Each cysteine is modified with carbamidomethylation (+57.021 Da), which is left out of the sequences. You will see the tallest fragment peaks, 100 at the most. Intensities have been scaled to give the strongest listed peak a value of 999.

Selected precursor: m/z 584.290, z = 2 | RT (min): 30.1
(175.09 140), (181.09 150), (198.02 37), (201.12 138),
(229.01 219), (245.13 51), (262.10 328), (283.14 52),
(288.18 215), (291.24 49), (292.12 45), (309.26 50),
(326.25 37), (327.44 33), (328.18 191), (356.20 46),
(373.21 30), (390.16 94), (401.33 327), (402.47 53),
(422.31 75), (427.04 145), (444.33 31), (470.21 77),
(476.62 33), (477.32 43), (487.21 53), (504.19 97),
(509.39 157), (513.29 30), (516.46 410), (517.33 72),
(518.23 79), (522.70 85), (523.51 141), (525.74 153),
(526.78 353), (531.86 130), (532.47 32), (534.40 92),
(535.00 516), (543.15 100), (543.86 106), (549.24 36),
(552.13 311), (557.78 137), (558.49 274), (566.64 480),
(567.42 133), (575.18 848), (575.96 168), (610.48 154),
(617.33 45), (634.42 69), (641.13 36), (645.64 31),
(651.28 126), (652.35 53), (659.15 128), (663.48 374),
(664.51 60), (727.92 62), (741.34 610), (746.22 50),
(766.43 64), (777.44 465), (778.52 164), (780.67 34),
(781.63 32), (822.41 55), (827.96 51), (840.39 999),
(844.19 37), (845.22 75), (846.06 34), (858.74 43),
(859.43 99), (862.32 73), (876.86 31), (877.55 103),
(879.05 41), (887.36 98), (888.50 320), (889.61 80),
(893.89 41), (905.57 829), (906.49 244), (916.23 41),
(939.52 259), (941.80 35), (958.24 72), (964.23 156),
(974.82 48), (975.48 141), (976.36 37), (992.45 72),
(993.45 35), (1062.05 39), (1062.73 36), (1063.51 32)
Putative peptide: DLVVMTSMSGK (confident)
Formula: C48H86N12O17S2 | Intensity explained: 33% | Bond coverage: 8 of 10 | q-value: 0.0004 | Source protein: Copper amine oxidase-like N-terminal domain-containing protein (CLNEO_01590, A0A136WHZ4) | Residues: 615-625 | Taxon: Anaerotignum neopropionicum | Specificity: one end was not made by the enzyme
Assignments:
291.24  y3
422.31  y4
509.39  y5
610.48  y6
741.34  y7
840.39  y8
939.52  y9
526.78  y10^2
229.01  b2
328.18  b3
427.04  b4
558.49  b5
877.55  b8
822.41  y8-H2O
859.43  b8-H2O
201.12  a2
575.18  precursor-H2O^2

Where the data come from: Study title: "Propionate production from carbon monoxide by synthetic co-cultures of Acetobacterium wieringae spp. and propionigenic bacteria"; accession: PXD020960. Organisms in this study: Acetobacterium wieringae and Anaerotignum neopropionicum DSM 3847. Sample conditions: strain: Acetobacterium wieringae strain JM + Anaerotignum neopropionicum DSM 3847; material: cell pellet; treatment: carbon monoxide with 20 mM acetate; medium: basal medium with 1 mM formate, 0.1 g/L yeast extract, 20 mM acetate, CO/N2/CO2 (50:30:20) headspace; time: day 15; extract: SDS lysate, in-gel trypsin digest; fraction: gel slice 1. Proteins were subjected to digestion with trypsin. Precursors were fragmented using CID; instrument: LTQ Orbitrap. Expect fragment mass errors of up to 0.5 m/z.